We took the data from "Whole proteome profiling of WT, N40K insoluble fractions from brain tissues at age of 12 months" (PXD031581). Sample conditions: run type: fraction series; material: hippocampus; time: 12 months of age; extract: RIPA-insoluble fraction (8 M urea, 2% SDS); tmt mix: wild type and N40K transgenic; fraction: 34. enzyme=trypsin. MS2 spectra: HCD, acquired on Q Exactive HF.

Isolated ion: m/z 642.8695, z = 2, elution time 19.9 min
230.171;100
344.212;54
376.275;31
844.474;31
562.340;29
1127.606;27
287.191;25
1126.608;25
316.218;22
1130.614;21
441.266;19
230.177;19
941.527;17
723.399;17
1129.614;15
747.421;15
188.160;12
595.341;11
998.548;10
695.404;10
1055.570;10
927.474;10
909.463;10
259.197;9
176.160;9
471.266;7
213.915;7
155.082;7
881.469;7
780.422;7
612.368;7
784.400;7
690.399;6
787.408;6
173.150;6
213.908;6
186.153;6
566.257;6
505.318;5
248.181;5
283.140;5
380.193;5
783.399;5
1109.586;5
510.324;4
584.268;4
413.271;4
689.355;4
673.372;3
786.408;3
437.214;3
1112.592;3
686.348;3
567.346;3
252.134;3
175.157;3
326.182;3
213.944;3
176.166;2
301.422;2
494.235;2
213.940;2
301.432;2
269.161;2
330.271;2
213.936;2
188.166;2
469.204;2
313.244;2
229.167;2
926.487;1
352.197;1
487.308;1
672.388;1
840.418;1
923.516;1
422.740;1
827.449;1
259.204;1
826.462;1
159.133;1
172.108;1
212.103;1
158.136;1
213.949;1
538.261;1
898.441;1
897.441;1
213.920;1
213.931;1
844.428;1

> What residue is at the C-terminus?
Residue: lysine (K).

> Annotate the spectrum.
155.082 (internal GP) | 230.171 (tag ion) | 252.134 (internal GPP) | 259.197 (a1+) | 283.140 (internal PGQ) | 287.191 (b1+) | 316.218 (a2+) | 344.212 (b2+) | 376.275 (y1+) | 380.193 (internal PPGQ) | 413.271 (a3+) | 422.740 (y6++) | 437.214 (internal PPGQG) | 441.266 (b3+) | 469.204 (internal PGQGE) | 471.266 (y7++) | 487.308 (y2-H2O+) | 505.318 (y2+) | 562.340 (y3+) | 566.257 (internal PPGQGE) | 567.346 (a5+) | 595.341 (b5+) | 672.388 (y4-H2O+) | 673.372 (y4-NH3+) | 690.399 (y4+) | 695.404 (a6+) | 723.399 (b6+) | 747.421 (y5+) | 780.422 (b7+) | 826.462 (y6-H2O+) | 827.449 (y6-NH3+) | 844.474 (y6+) | 881.469 (a8+) | 909.463 (b8+) | 923.516 (y7-H2O+) | 941.527 (y7+) | 998.548 (y8+)

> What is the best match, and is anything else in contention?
{"(tmt)-GGPPGQGEK(tmt)": 0.99}